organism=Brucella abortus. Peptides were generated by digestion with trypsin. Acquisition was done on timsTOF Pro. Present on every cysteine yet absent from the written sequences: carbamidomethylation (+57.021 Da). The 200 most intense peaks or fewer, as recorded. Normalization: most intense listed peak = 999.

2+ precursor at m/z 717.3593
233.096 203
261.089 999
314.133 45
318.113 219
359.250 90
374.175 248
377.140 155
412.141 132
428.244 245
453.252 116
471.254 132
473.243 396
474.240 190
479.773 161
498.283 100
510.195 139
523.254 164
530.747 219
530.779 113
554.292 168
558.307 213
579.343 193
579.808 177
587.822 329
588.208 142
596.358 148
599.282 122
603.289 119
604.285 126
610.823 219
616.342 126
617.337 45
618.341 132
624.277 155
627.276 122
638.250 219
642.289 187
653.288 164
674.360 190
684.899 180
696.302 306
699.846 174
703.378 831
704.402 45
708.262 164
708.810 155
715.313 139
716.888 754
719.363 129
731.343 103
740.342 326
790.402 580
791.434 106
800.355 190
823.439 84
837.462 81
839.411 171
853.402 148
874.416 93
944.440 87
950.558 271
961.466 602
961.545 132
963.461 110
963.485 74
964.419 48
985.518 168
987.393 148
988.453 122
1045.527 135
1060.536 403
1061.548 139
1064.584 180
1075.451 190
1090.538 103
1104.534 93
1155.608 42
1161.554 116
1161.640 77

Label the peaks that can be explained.
b2 261.089; y7 703.378; y10 961.466; y8 790.402; y11 1060.536; b4 473.243; b3 374.175; a2 233.096; b8-H2O 800.355; b11 1075.451; y11 13C 1061.548; y4-NH3 471.254; y6 616.342; b6-NH3 627.276; y11++ 530.779; b7 731.343; y10-NH3 944.440; y12-H2O 1155.608

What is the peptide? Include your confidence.
MELVGNSSGAELAR
ID confidence: 99%

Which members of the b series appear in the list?
b2, b3, b4, b7 and b11.

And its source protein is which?
Uncharacterized protein (BruAb1_1836, Q57B34), residues 40 to 53.

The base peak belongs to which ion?
m/z 261.089 is identified as b2, representing the first 2 residues (ME), charge 1+.